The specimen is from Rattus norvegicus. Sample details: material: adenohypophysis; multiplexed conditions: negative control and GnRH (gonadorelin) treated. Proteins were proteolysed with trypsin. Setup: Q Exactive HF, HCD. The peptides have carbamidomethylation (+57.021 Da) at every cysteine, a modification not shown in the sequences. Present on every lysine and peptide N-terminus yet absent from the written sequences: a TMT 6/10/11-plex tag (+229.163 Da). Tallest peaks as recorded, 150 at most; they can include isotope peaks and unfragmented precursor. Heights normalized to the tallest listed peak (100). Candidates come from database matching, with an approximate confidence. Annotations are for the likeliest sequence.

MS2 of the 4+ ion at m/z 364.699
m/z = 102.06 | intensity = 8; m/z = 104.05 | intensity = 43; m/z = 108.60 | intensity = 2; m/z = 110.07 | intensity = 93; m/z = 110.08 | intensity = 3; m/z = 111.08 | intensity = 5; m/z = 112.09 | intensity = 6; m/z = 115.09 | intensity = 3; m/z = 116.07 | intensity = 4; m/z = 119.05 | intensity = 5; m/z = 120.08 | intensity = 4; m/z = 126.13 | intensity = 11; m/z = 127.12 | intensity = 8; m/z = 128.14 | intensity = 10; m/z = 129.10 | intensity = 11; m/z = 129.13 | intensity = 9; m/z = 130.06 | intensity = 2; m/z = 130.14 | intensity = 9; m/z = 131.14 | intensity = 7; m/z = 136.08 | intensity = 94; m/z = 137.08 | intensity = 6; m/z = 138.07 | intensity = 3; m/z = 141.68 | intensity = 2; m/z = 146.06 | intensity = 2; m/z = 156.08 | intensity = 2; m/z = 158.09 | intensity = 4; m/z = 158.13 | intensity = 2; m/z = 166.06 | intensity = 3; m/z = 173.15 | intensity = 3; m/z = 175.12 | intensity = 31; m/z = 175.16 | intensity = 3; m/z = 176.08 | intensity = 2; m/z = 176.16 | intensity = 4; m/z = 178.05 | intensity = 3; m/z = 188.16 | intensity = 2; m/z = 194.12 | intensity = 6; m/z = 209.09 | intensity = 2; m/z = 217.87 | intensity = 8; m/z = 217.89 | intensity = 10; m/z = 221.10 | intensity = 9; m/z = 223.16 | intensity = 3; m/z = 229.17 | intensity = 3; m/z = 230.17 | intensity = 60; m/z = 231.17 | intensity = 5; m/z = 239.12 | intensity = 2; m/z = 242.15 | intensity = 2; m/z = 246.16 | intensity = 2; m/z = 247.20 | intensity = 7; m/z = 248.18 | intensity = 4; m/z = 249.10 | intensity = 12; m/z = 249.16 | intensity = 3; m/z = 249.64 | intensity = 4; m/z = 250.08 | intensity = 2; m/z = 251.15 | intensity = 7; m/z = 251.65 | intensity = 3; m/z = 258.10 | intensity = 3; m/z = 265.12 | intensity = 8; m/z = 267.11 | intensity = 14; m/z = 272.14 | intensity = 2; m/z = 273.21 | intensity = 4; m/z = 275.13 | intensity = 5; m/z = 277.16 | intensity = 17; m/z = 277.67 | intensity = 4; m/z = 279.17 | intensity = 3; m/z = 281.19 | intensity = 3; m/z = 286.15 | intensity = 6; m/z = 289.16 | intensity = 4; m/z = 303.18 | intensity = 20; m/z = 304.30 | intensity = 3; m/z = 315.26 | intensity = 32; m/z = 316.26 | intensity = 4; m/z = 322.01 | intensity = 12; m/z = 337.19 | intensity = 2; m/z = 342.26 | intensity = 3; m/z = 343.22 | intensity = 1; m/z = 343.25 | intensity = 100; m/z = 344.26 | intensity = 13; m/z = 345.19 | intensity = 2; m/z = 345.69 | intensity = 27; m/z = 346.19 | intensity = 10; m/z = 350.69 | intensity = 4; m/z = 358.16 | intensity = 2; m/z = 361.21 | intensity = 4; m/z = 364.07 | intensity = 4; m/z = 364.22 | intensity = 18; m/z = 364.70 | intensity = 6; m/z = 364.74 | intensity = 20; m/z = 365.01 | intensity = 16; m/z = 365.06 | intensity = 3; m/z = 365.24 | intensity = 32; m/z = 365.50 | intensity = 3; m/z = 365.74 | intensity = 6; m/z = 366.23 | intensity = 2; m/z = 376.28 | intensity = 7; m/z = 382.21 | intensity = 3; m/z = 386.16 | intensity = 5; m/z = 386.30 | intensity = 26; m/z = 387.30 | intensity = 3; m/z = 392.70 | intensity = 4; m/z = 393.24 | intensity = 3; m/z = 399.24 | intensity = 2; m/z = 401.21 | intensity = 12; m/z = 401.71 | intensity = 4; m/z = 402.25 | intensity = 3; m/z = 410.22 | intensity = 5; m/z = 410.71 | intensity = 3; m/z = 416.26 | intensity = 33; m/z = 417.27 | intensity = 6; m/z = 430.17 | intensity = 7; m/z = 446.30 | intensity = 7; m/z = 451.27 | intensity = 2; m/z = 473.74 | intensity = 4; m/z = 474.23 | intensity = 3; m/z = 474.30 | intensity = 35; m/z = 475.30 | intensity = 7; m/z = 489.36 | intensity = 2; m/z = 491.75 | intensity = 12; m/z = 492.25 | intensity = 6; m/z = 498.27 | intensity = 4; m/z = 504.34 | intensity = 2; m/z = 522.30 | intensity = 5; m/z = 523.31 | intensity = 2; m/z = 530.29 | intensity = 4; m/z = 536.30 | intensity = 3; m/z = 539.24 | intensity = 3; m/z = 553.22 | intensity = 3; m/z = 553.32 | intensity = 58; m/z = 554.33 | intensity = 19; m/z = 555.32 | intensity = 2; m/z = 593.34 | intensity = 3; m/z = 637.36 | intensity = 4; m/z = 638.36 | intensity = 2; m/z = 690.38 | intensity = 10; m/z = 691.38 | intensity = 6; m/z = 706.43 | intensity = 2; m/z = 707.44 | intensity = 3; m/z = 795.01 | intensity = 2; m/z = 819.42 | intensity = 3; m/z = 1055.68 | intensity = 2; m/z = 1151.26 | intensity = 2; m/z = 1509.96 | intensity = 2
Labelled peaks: 343.25 b1; 136.08 immonium Y; 110.07 immonium H; 230.17 intact tag; 553.32 y4; 104.05 immonium M; 474.30 b2; 416.26 y3; 315.26 a1; 175.12 y1; 345.69 y5 2+; 303.18 y2; 554.33 y4 isotope; 277.16 y4 2+; 267.11 int. EH; 344.26 b1 isotope; 491.75 y7 2+; 249.10 int. EH-H2O; 401.21 y6-H2O 2+; 126.13 tag reporter; 346.19 y5 2+ isotope; 690.38 y5; 128.14 tag reporter; 129.13 tag reporter; 130.14 tag reporter; 102.06 immonium E; 127.12 tag reporter; 475.30 b2 isotope; 251.15 int. HL; 131.14 tag reporter; 430.17 int. YEH; 446.30 a2; 112.09 immonium R-NH3; 417.27 y3 isotope; 691.38 y5 isotope; 492.25 y7 2+ isotope; 137.08 immonium Y isotope; 286.15 y2-NH3; 111.08 immonium H isotope; 231.17 intact tag isotope; 275.13 int. HH; 410.22 y6 2+; 401.71 y6-H2O 2+ isotope; 316.26 a1 isotope; 277.67 y4 2+ isotope; 158.09 y1-NH3; 637.36 b3; 819.42 y6; 410.71 y6 2+ isotope; 223.16 int. HL-CO; 536.30 y4-NH3; 239.12 int. EH-CO; 399.24 y3-NH3; 242.15 int. LQ
Top hit: LMYEHHLQR
Assignment confidence: very strong, 99%
Other contenders: none close
Modified residues: only the fixed ones
Calculated mass: 1454.7655 Da
Intensity explained: 70%
Protein match: Bardet-Biedl syndrome 9 (Bbs9, A0A1B0GWY0)
Species: Rattus norvegicus
Observed mass: 1454.767 Da